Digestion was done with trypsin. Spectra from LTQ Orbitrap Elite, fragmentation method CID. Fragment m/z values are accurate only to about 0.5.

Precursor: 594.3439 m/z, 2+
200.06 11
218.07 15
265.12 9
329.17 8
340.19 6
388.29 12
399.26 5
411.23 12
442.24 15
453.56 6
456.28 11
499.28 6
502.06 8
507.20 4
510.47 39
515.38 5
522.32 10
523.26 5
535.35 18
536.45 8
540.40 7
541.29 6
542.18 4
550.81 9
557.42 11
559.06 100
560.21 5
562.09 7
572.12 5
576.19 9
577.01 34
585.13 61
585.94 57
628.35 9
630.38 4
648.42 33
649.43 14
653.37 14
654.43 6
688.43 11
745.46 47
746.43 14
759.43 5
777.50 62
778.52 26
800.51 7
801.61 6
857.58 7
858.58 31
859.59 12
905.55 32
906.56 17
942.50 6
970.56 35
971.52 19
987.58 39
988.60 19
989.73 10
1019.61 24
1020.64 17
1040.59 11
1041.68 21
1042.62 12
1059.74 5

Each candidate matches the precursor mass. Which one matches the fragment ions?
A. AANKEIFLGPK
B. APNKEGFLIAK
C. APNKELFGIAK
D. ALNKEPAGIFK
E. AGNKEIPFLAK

C, i.e. APNKELFGIAK. Matched ions (b and y): 3 for A, 13 for B, 17 for C, 5 for D and 7 for E.

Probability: 99%
Peak annotations:
200.06 y2-H2O
218.07 y2
265.12 b3-H2O
388.29 y4
411.23 b4
510.47 y9²⁺
522.32 b5-H2O
535.35 y5
536.45 y5 iso1
540.40 b5
559.06 y10²⁺
585.13 parent-H2O²⁺
630.38 y6-H2O
648.42 y6
649.43 y6 iso1
653.37 b6
654.43 b6 iso1
759.43 y7-H2O
777.50 y7
778.52 y7 iso1
800.51 b7
857.58 b8
905.55 y8
906.56 y8 iso1
942.50 a9
970.56 b9
971.52 b9 iso1
1019.61 y9
1020.64 y9 iso1
1041.68 b10
1042.62 b10 iso1